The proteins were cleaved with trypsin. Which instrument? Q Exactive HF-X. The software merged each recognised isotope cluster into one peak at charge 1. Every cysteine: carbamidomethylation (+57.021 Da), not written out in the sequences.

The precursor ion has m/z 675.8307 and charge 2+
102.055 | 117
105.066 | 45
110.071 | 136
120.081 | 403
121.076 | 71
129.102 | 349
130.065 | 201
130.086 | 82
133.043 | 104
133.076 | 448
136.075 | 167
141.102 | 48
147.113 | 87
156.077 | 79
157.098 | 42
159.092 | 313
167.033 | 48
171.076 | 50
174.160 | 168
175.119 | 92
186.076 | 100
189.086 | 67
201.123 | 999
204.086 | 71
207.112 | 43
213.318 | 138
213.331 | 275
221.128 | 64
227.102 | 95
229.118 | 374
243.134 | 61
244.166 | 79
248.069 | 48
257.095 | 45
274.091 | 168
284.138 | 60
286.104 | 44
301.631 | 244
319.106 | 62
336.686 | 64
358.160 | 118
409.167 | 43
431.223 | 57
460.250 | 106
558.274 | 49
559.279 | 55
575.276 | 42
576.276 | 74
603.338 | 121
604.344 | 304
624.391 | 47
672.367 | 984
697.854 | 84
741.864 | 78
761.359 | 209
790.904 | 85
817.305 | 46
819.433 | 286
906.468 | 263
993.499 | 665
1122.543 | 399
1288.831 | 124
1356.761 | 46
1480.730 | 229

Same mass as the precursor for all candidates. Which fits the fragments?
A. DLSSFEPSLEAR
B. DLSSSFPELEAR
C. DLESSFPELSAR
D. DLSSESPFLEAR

Which one? C, DLESSFPELSAR. Count of matched b and y ions: 5 for A, 4 for B, 9 for C and 4 for D.

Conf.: 99%
Fragment ions: imm. E (102.055), imm. F (120.081), y1 (175.119), a2 (201.123), internal PE (227.102), b2 (229.118), internal LE (243.134), y6^2+ (336.686), b3 (358.160), y6 (672.367), y7 (819.433), y8 (906.468), y9 (993.499), y10 (1122.543)